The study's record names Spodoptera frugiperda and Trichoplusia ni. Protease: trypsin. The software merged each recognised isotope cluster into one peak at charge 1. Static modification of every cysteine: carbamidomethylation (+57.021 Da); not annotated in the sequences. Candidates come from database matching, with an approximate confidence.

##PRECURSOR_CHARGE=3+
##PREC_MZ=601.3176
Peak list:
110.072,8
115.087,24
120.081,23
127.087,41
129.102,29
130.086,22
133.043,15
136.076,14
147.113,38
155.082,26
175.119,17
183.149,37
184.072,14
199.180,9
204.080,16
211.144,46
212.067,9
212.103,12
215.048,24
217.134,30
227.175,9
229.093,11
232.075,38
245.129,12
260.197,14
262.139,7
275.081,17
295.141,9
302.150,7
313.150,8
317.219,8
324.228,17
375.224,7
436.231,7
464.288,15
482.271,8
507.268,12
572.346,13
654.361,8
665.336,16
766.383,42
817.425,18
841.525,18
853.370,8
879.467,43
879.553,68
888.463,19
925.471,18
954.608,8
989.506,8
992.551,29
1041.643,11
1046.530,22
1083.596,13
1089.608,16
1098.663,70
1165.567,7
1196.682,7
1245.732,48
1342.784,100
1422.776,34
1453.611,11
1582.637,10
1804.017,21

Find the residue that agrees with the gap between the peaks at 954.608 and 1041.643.
The spacing of 87.035 matches serine (S), whose residue mass is 87.032.

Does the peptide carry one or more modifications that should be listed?
No, none to report.

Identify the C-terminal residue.
Lysine, K.

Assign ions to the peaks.
147.113 y1, 260.197 y2, 572.346 y5, 841.525 y7, 954.608 y8, 1041.643 y9, 1098.663 y10, 1245.732 y11, 1342.784 y12, 232.075 b2, 129.102 y1-H2O, 130.086 y1-NH3, 204.080 a2, 295.141 internal PSQ-H2O, 302.150 internal PFG, 313.150 internal PSQ, 120.081 F immonium, 133.043 C(cam) immonium

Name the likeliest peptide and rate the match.
ACNNPFGSILRPSQLK
Certainty: high, 99%